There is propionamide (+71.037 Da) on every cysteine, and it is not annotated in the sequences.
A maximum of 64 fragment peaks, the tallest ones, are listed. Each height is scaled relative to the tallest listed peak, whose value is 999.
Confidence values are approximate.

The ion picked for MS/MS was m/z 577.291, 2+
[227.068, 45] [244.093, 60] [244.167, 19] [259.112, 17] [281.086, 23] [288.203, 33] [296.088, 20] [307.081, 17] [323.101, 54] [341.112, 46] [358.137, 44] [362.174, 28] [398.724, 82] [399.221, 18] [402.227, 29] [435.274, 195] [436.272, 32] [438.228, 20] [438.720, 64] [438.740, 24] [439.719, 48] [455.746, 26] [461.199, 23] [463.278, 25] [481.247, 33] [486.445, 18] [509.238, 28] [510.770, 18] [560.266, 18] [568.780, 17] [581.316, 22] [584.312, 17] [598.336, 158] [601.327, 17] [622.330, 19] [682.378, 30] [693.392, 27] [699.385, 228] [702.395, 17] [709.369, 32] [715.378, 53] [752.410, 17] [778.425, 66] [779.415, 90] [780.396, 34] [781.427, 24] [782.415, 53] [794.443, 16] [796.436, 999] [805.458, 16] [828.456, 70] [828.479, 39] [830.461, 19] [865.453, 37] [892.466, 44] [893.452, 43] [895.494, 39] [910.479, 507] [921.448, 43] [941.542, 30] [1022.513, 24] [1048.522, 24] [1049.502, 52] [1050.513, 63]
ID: DQNPTYFLR
Match probability: 99%
Mods: none | Chemical formula: C52H76N14O16 | Calculated monoisotopic mass: 1152.5564 Da | Matched intensity: 68% | Bonds covered: 6 of 8 | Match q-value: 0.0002 | Species: Homo sapiens | Neutral mass: 1152.567 Da | Cleavage: one end was not made by the enzyme
Annotation:
[227.068, 45](b2-17) [244.093, 60](b2) [244.167, 19](?) [259.112, 17](?) [281.086, 23](?) [288.203, 33](y2) [296.088, 20](?) [307.081, 17](?) [323.101, 54](?) [341.112, 46](b3-17) [358.137, 44](b3) [362.174, 28](internal PTY) [398.724, 82](y6^2) [399.221, 18](?) [402.227, 29](?) [435.274, 195](y3) [436.272, 32](?) [438.228, 20](?) [438.720, 64](?) [438.740, 24](?) [439.719, 48](?) [455.746, 26](y7^2) [461.199, 23](?) [463.278, 25](?) [481.247, 33](?) [486.445, 18](?) [509.238, 28](internal PTYF) [510.770, 18](y8-18^2) [560.266, 18](?) [568.780, 17](precursor-17^2) [581.316, 22](y4-17) [584.312, 17](?) [598.336, 158](y4) [601.327, 17](?) [622.330, 19](?) [682.378, 30](?) [693.392, 27](?) [699.385, 228](y5) [702.395, 17](?) [709.369, 32](?) [715.378, 53](?) [752.410, 17](?) [778.425, 66](y6-18) [779.415, 90](y6-17) [780.396, 34](?) [781.427, 24](?) [782.415, 53](?) [794.443, 16](?) [796.436, 999](y6) [805.458, 16](?) [828.456, 70](?) [828.479, 39](?) [830.461, 19](?) [865.453, 37](?) [892.466, 44](y7-18) [893.452, 43](y7-17) [895.494, 39](?) [910.479, 507](y7) [921.448, 43](?) [941.542, 30](?) [1022.513, 24](?) [1048.522, 24](?) [1049.502, 52](?) [1050.513, 63](?)

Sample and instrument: The biological source of the sample is Homo sapiens. The sample: material: cerebral cortex; clinical group: Alzheimer disease; extract: sarkosyl-insoluble fraction. Proteins were digested with trypsin. The spectra were recorded on timsTOF Pro.